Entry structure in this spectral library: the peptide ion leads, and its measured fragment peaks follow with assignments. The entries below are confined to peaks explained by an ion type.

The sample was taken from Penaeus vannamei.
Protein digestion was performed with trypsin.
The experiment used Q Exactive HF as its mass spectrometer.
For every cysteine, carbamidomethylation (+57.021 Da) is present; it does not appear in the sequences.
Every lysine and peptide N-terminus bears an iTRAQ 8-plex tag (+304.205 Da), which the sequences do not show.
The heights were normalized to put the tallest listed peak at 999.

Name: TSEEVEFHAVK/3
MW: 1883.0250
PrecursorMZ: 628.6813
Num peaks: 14
102.055 128 imm. E
110.071 999 imm. H
379.743 227 y4++
406.259 98 b1+
451.316 602 y1+
550.384 376 y2+
621.421 424 y3+
632.315 118 b8++
667.834 110 b9++
751.374 374 b4+
758.486 154 y4+
850.443 189 b5+
979.487 416 b6+
1126.544 269 b7+
ID confidence: almost certain, 99%

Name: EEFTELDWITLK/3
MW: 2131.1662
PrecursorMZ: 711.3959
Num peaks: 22
102.055 48 imm. E
159.092 999 imm. W
187.144 77 IT-CO internal
197.129 26 IT-H2O internal
215.140 60 IT internal
229.119 50 LD internal
274.118 52 DW-CO internal
302.114 55 DW internal
305.209 76 cleaved tag
434.252 135 b1+
451.316 587 y1+
563.297 135 b2+
564.399 252 y2+
665.448 518 y3+
778.534 98 y4+
793.401 77 b4-H2O+
811.414 82 b4+
922.444 26 b5-H2O+
940.455 270 b5+
1053.542 95 b6+
1168.565 603 b7+
1354.640 57 b8+
ID confidence: almost certain, 99%

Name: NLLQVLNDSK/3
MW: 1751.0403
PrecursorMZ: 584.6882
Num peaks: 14
101.071 249 imm. Q
305.208 300 cleaved tag
419.250 369 b1+
451.315 691 y1+
504.344 148 a2+
532.337 999 b2+
538.347 473 y2+
645.420 517 b3+
653.374 266 y3+
750.388 108 y4-NH3+
767.417 549 y4+
773.480 955 b4+
872.550 383 b5+
880.498 179 y5+
ID confidence: almost certain, 99%